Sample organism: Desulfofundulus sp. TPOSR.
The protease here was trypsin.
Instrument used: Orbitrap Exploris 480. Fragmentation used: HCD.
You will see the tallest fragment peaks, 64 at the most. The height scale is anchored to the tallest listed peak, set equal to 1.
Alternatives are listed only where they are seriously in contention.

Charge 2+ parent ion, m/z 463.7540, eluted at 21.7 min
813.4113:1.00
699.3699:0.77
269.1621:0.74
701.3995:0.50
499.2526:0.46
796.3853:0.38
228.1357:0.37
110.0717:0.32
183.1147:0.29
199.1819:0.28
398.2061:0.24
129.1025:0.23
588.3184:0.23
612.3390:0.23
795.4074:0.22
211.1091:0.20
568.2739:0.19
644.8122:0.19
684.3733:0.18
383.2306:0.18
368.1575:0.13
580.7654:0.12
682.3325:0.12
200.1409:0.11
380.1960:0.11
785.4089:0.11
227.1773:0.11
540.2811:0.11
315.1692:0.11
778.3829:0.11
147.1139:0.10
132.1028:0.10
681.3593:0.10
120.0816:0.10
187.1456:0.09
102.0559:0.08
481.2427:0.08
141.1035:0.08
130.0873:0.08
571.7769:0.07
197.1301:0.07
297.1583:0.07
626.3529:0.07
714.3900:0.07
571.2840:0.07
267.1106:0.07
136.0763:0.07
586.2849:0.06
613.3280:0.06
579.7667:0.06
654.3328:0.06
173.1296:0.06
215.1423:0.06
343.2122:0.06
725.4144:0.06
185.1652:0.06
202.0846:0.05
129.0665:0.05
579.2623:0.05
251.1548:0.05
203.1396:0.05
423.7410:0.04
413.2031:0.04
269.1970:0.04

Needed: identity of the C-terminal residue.
Residue: leucine or isoleucine (L/I).

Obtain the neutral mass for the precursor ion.
The m/z less the proton mass (1.00728), all multiplied by 2, is 925.493 Da.

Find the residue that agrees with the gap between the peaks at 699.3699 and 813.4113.
A gap of 114.0414 fits asparagine (N), residue mass 114.0429.

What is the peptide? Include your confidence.
#1 INSLTEHL [very strong, 99%]

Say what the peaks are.
102.0559 -> Imm-E, 110.0717 -> Imm-H, 132.1028 -> y1, 187.1456 -> int LT-CO, 197.1301 -> int LT-H2O, 200.1409 -> a2, 202.0846 -> int NS, 211.1091 -> b2-NH3, 215.1423 -> int LT, 228.1357 -> b2, 267.1106 -> int EH, 269.1621 -> y2, 297.1583 -> b3-H2O, 315.1692 -> b3, 368.1575 -> int TEH, 380.1960 -> y3-H2O, 398.2061 -> y3, 481.2427 -> y4-H2O, 499.2526 -> y4, 612.3390 -> y5, 681.3593 -> y6-H2O, 699.3699 -> y6, 778.3829 -> b7-NH3, 795.4074 -> b7, 796.3853 -> y7-NH3, 813.4113 -> y7

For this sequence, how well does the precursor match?
Referenced to the computed m/z of 463.7507, the error is +7.1 ppm.